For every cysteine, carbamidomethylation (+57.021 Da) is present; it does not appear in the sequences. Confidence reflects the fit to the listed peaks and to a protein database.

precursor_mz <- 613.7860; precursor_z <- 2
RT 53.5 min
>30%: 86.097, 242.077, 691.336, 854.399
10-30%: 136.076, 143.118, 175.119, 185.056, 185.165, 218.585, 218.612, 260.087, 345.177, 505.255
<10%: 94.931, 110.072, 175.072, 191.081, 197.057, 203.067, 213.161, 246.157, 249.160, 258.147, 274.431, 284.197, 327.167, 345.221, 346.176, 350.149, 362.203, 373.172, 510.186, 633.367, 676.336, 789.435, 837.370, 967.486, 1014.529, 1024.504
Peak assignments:
175.119: y1 +R
246.157: y2 +A
345.221: y3 +V
505.255: y4 +C
691.336: y5 +W
854.399: y6 +Y
967.486: y7 +I
1024.504: y8 +G
203.067: b2 +DS
260.087: b3 +G
373.172: b4 +I
837.370: y6-NH3
185.056: b2-H2O
242.077: b3-H2O
175.072: a2
345.177: a4
258.147: SGI internal
350.149: YW internal
86.097: immonium L/I
136.076: immonium Y
Interpretation: DSGIYWCVAR (99%)
Molecular formula: C54H79N15O16S; Error: +2.0 ppm; Bond coverage: 8 of 9; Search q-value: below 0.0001; From protein: Stretchin-Mlck, isoform U (Strn-Mlck, A0A0B4KG35); Residues: 5952-5961; Protein's organism: Drosophila melanogaster; Measured neutral mass: 1225.557 Da; Residues the ladder does not order: D1-S2

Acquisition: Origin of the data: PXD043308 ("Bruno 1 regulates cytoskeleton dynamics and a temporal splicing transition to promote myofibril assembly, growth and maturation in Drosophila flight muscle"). The sample was prepared from Drosophila melanogaster. Sample conditions: material: flight muscle. Digestion of the proteins employed trypsin. Instrument: Q Exactive HF; fragmentation: HCD.